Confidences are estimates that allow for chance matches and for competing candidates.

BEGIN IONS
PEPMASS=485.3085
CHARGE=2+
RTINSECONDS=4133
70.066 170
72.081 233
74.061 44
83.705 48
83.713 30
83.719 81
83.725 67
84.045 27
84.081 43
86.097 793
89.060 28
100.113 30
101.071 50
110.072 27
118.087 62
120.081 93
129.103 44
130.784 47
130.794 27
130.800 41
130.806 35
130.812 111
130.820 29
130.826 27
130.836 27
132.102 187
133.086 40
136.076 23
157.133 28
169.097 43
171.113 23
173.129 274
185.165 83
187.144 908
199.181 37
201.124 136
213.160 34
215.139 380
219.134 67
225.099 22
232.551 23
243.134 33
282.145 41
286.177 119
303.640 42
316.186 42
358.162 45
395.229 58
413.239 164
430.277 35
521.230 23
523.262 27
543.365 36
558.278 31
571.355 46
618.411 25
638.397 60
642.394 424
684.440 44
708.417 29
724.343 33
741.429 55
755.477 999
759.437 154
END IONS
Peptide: TLISRLPAV
Match probability: 0.80
Lower-ranked matches: none of these, probability 0.20
Marked peaks: 118.09 y1; 286.18 y3; 642.39 y6; 755.48 y7; 215.14 b2; 571.36 b5; 684.44 b6; 171.11 y2-H2O; 74.06 a1; 187.14 a2; 543.37 a5; 169.10 int(PA); 173.13 int(IS-CO); 201.12 int(IS); 70.07 immonium P; 72.08 immonium V; 86.10 immonium L/I

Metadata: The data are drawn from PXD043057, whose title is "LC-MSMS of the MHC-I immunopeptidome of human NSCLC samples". The sample was sourced from Homo sapiens. The sample: material: lung tumor tissue; clinical group: non-small cell lung carcinoma; extract: MHC class I immunoprecipitation (W6/32), eluted peptides. The peptides were not produced by a protease digestion step. The instrument used was orbitrap.